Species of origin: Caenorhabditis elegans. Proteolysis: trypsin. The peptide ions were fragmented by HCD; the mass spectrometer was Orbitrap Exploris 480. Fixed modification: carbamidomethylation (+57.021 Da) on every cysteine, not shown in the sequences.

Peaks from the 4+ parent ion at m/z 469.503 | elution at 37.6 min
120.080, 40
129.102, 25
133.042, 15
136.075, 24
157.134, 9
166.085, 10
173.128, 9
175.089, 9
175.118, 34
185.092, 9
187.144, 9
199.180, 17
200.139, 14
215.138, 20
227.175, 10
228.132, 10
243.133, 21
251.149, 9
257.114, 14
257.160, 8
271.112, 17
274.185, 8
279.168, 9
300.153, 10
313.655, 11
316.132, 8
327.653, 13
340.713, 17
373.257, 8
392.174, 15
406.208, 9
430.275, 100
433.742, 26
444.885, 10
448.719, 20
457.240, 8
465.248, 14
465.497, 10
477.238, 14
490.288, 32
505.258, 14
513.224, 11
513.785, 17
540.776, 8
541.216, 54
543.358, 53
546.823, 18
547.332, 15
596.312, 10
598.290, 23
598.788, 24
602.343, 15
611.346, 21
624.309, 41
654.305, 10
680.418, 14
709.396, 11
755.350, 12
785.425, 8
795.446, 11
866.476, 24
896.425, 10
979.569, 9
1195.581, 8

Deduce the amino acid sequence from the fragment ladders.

Neutral precursor mass: 1873.983 Da, from m/z 469.503 at charge 4+.

y-ion ladder, read starting at the C-terminus, from H2O plus a proton (19.018):
y1 175.118: +156.100 = R
y2 274.185: +99.067 = V
y3 373.257: +99.072 = V
y4 430.275: +57.018 = G
y5 543.358: +113.083 = L/I
y6 680.418: +137.060 = H
y7 795.446: +115.028 = D
y8 866.476: +71.030 = A
y9 979.569: +113.093 = L/I
Last y -> MH+ (whole peptide): 895.42 = a gap (residues unknown)

b ladder (N-terminus first), start = proton (1.007):
b(n) 541.216: +540.209 = a gap (residues unknown)
b(n) 654.305: +113.089 = L/I
b(n) 896.425: +242.120 = possibly E + L/I, or K + N, or N + Q (order not shown)
b(n) 1195.581: +299.156 = possibly L/I + W (order not shown)

Combined: [540.209]L[242.120]LADHLGVVR. These steps give only the mass of each gap. L is written for L/I.

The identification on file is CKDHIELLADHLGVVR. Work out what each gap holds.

540.209 = C(+57.02)KDH (calculated 540.211)
242.120 = EL (calculated 242.127)
Its calculated mass is 1873.983 Da, and the precursor gives 1873.983.

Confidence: very high
Peak assignments:
a1	133.04
y1	175.12
int LL-CO	199.18
int IE-CO	215.14
int LL	227.18
int IE	243.13
int HI	251.15
y2-NH3	257.16
b4²⁺	271.11
y2	274.19
int LAD	300.15
b5²⁺	327.65
y6²⁺	340.71
y3	373.26
b6²⁺	392.17
y4	430.28
y8²⁺	433.74
b11³⁺	444.89
b7²⁺	448.72
parent-NH3⁴⁺	465.25
parent-NH3⁴⁺ M+1	465.50
y9²⁺	490.29
b8²⁺	505.26
a4	513.22
b9²⁺	540.78
b4	541.22
y5	543.36
y10²⁺	546.82
b10²⁺	598.29
b10²⁺ M+1	598.79
y11-H2O²⁺	602.34
y11²⁺	611.35
b5	654.31
y6	680.42
y14-NH3²⁺	785.43
y7	795.45
y8	866.48
b7	896.43
y9	979.57
b10	1195.58